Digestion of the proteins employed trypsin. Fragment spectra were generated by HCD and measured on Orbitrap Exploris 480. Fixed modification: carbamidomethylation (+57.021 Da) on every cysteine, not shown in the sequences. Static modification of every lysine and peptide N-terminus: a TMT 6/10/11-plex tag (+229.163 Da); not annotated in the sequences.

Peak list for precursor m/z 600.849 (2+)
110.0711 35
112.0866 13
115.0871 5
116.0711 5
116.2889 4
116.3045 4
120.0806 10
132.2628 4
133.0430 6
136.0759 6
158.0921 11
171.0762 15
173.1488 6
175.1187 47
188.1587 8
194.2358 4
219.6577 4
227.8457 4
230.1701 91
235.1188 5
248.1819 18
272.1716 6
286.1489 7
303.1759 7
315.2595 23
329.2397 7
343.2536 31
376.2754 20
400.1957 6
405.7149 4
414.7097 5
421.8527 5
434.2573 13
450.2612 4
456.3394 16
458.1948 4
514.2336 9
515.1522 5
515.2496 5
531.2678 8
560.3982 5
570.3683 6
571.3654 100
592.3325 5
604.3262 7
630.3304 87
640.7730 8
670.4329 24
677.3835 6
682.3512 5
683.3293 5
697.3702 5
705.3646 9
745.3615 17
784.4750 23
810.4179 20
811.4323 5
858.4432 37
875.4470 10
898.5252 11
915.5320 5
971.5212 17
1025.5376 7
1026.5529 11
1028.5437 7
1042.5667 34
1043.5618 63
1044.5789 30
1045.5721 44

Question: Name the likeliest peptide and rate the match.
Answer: LLDVNNQR
Chance of being right: 0.99

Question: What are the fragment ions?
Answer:
y1	175.1187
y2	303.1759
y4	531.2678
y5	630.3304
y6	745.3615
y7	858.4432
b1	343.2536
b2	456.3394
b3	571.3654
b4	670.4329
b5	784.4750
b6	898.5252
y1-17	158.0921
y2-17	286.1489
y3-17	400.1957
y4-17	514.2336
a1	315.2595
precursor-17^2	592.3325
imm(R-17)	112.0866
cleaved tag	230.1701

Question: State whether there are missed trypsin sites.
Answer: No missed sites.

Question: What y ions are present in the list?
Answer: y1, y2, y4, y5, y6 and y7.

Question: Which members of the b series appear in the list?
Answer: b1, b2, b3, b4, b5 and b6.